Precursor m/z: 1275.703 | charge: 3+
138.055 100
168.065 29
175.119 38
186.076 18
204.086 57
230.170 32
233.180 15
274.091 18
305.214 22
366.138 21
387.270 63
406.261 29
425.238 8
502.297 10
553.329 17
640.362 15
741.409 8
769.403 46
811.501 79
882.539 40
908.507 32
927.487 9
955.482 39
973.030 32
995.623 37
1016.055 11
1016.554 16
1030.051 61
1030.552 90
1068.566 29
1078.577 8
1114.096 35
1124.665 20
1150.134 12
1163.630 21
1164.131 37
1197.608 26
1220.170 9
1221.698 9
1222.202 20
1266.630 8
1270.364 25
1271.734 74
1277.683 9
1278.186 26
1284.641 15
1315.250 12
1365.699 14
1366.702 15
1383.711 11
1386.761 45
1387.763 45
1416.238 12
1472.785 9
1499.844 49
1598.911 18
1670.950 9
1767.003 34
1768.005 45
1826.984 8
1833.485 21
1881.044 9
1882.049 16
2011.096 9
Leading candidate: (tmtpro)-TFSEWLESVK(tmtpro)ENPAVIDFELAPIVDLVR
Posterior probability: 0.99
Other possibilities: none in contention
PTMs: a TMTpro tag on the N-terminus and a TMTpro tag on K10; Formula: C165[13C]14H280N36[15N]4O51; Explained intensity: 75%; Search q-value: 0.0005; Organism: Homo sapiens; Residues whose order the peaks leave open: P22-V24, L26-V27
Assignments: y1 175.119, y3 387.270, y4 502.297, y7 811.501, y8 882.539, y9 995.623, y10 1124.665, y11 1271.734, y12 1386.761, y13 1499.844, y14 1598.911, y16 1767.003, y17 1881.044, y19(2+) 1221.698, b1 406.261, b2 553.329, b3 640.362, b4 769.403, b5 955.482, b6 1068.566, b7 1197.608, b8 1284.641, b9 1383.711, b10(2+) 908.507, b11(2+) 973.030, b12(2+) 1030.051, b13(2+) 1078.577, b14(2+) 1114.096, b15(2+) 1163.630, b16(2+) 1220.170, b17(2+) 1277.683, b8-H2O 1266.630, b9-H2O 1365.699, a4 741.409, a5 927.487, int. PIVD 425.238, cleaved tag 305.214, b12(2+)+i 1030.552, b15(2+)+i 1164.131, y19(2+)+i 1222.202, b17(2+)+i 1278.186, b9-H2O+i 1366.702, y12+i 1387.763, y16+i 1768.005, y17+i 1882.049

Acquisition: Sample from Homo sapiens. Enzyme used for proteolysis: trypsin. Fragment spectra were generated by HCD and measured on Orbitrap Exploris 480.